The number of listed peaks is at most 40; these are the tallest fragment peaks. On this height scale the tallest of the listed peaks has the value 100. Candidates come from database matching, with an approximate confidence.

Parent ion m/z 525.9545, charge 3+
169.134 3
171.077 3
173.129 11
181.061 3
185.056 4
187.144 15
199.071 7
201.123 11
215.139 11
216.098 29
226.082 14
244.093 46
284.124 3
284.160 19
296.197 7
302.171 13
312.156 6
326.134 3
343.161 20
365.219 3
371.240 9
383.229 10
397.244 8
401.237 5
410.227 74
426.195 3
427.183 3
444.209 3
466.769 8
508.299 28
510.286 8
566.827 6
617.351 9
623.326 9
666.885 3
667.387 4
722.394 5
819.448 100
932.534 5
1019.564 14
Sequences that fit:
  NEVTLSIPVDHPVR (prob. 99%)
Modified residues: none | Calculated monoisotopic mass: 1574.8417 Da | Precursor mass error: +0.0 ppm | Explained intensity: 92% | Bond coverage: 10 of 13 | Observed mass: 1574.842 Da | Order not fixed by the main ion series: N1-E2, P12-R14
Assignments:
169.134 3 unassigned
171.077 3 unassigned
173.129 11 internal VT-CO
181.061 3 unassigned
185.056 4 unassigned
187.144 15 internal TL-CO
199.071 7 unassigned
201.123 11 internal VT
215.139 11 internal TL
216.098 29 a2
226.082 14 b2-H2O
244.093 46 b2
284.124 3 unassigned
284.160 19 internal TLS-H2O
296.197 7 unassigned
302.171 13 internal TLS
312.156 6 internal PVD
326.134 3 b3-NH3
343.161 20 b3
365.219 3 unassigned
371.240 9 y3
383.229 10 unassigned
397.244 8 internal SIPV
401.237 5 internal VTLS
410.227 74 y7++
426.195 3 b4-H2O
427.183 3 b4-NH3
444.209 3 b4
466.769 8 y8++
508.299 28 y4
510.286 8 y9++
566.827 6 y10++
617.351 9 y11++
623.326 9 y5
666.885 3 y12++
667.387 4 y12++ 13C
722.394 5 y6
819.448 100 y7
932.534 5 y8
1019.564 14 y9

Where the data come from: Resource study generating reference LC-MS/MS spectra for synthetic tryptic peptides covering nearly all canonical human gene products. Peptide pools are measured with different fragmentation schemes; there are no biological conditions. Sample details: run type: standard. Which fragmentation method? HCD. The peptides are synthetic standards.